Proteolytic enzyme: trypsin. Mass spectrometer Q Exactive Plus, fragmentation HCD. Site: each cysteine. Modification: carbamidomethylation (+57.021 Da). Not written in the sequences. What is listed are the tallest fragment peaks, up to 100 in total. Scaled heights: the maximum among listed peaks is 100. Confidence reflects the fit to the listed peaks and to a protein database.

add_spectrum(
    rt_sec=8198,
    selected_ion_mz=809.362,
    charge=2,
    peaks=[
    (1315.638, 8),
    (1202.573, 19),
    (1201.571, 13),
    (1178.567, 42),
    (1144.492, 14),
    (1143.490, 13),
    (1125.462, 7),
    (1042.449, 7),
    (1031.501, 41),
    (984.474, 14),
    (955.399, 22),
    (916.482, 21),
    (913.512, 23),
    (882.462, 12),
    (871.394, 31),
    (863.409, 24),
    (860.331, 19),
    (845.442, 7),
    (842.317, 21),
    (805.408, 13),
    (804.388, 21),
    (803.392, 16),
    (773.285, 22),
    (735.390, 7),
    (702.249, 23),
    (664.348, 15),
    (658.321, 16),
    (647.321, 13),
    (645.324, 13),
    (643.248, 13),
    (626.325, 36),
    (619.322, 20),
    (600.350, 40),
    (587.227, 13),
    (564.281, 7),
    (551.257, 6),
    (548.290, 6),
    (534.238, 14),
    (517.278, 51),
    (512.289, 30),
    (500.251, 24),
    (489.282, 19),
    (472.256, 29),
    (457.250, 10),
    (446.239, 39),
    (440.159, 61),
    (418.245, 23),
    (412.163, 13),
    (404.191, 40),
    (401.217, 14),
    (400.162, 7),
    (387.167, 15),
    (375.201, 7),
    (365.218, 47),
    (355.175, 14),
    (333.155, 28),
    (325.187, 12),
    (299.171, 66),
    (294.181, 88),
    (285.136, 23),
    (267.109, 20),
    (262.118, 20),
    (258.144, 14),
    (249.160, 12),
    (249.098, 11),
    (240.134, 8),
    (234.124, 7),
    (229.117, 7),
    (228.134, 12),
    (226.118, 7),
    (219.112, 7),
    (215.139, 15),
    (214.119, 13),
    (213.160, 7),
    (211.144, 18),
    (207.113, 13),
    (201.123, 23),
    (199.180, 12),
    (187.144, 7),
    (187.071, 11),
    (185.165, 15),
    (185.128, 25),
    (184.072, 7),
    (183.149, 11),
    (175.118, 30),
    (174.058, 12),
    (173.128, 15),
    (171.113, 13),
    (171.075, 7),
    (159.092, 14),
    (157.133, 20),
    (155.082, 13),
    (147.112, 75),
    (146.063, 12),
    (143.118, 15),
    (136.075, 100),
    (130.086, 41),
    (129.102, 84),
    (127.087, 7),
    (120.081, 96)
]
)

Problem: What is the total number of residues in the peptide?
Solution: Its length is 13 residues.

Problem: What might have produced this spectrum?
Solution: [+42.0106]-MEHFDASLSTYFK [fairly high]

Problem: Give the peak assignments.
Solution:
y1: 147.112
y2: 294.181
y3: 457.250
y5: 645.324
y7: 845.442
y8: 916.482
y9: 1031.501
y10: 1178.567
y11: 1315.638
y11(2+): 658.321
b1: 174.058
b3: 440.159
b4: 587.227
b5: 702.249
b6: 773.285
b7: 860.331
y1-18: 129.102
y1-17: 130.086
b7-18: 842.317
b8-18: 955.399
b9-18: 1042.449
b10-18: 1143.490
a1: 146.063
a3: 412.163
HFD internal: 400.162
imm. F: 120.081
imm. Y: 136.075
b10-18 M+1: 1144.492

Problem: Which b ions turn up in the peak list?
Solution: b1, b3, b4, b5, b6 and b7.

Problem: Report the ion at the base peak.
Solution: m/z 136.075: imm. Y, the immonium ion of tyrosine.